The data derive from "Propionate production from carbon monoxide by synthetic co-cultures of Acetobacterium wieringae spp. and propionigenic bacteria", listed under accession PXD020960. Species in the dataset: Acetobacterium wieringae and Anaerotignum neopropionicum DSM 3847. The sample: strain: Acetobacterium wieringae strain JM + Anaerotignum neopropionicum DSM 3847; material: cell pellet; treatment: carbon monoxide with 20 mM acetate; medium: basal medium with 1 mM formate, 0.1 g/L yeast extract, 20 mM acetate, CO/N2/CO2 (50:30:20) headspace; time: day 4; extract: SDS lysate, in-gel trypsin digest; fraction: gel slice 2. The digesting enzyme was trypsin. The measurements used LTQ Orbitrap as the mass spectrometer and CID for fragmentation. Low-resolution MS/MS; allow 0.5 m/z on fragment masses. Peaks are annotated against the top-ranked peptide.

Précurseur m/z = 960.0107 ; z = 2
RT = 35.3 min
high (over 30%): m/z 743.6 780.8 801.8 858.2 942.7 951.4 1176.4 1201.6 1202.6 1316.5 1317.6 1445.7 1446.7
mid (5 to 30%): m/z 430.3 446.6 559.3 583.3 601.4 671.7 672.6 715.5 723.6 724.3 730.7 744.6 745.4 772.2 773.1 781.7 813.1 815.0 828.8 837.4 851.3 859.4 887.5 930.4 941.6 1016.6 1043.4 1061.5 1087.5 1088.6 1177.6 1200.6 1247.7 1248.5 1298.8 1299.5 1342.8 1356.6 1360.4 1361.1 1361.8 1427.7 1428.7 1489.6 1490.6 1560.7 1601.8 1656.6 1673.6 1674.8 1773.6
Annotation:
| m/z | ion |
|---|---|
| 430.3 | y4 |
| 559.3 | y5 |
| 1087.5 | y10 |
| 1201.6 | y11 |
| 601.4 | y11++ |
| 1316.5 | y12 |
| 1445.7 | y13 |
| 723.6 | y13++ |
| 1601.8 | y15 |
| 801.8 | y15++ |
| 1061.5 | b10 |
| 1176.4 | b11 |
| 1489.6 | b14 |
| 1560.7 | b15 |
| 780.8 | b15++ |
| 1673.6 | b16 |
| 837.4 | b16++ |
| 1043.4 | b10-H2O |
| 858.2 | y8 or y16++ |
| 1088.6 | y10 isotope |
| 1177.6 | b11 isotope |
| 1202.6 | y11 isotope |
| 1317.6 | y12 isotope |
| 1446.7 | y13 isotope |
| 1490.6 | b14 isotope |
| 1674.8 | b16 isotope |
Candidate sequences:
  GFIGVEDNKTDAIEALVK - 99%
Mods: none
Elemental formula: C85H139N21O29
Error: +1.1 ppm
Share of listed intensity explained: 57%
Cleavages seen: 11 of 17
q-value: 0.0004
Protein match: Ion-translocating oxidoreductase complex subunit C (rnfC_2, A0A1F2PI88)
Position in protein: 202-219
Organism: Acetobacterium wieringae
Observed mass: 1918.007 Da